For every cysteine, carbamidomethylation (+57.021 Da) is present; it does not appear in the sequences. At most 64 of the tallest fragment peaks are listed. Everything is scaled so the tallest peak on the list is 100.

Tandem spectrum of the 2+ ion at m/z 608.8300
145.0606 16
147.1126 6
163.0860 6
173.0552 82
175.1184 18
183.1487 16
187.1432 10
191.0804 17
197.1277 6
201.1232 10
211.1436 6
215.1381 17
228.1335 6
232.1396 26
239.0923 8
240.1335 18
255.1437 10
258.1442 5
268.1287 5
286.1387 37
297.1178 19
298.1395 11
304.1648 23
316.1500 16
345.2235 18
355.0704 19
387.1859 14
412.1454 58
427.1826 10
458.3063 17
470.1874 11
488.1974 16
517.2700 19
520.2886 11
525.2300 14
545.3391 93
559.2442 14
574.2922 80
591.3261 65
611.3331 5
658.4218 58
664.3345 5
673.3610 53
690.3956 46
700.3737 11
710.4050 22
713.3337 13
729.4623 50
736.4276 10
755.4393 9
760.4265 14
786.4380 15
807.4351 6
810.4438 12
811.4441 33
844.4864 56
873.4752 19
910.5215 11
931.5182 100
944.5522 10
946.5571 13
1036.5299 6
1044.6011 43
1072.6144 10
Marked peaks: 145.0606 a1 | 173.0552 b1 | 175.1184 y1 | 201.1232 int LS | 232.1396 y2 | 258.1442 a2 | 268.1287 b2-H2O | 286.1387 b2 | 298.1395 int LSD-H2O | 316.1500 int LSD | 345.2235 y3 | 387.1859 int LSDA | 458.3063 y4 | 470.1874 b4-H2O | 488.1974 b4 | 545.3391 y5 | 658.4218 y6 | 729.4623 y7 | 844.4864 y8 | 931.5182 y9 | 1044.6011 y10
Top candidate: [Carbamyl]-Q[Deamidated]LSDAISIIGR
Confidence: 0.99
Modified residues: carbamylation on the N-terminus and deamidation on Q1
Calculated mass: 1215.6459 Da
Mass error: -0.4 ppm
Matched intensity: 47%
Bonds covered: 10 of 10
Protein: Exportin-2 (CSE1L, P55060)
Protein positions: 110-120
Protein's organism: Homo sapiens
Precursor neutral mass: 1215.645 Da

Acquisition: This sample is of Homo sapiens origin. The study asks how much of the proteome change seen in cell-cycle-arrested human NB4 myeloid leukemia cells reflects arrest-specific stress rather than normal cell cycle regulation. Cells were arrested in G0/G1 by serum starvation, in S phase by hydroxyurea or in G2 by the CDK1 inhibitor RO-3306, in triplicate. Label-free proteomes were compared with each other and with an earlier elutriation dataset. Sample conditions: strain: NB4; material: cells; medium: RPMI-1640; method: label-free nanoLC-MS/MS, Q Exactive, Top10 HCD. The peptides result from digestion with trypsin. Fragmentation was carried out by HCD.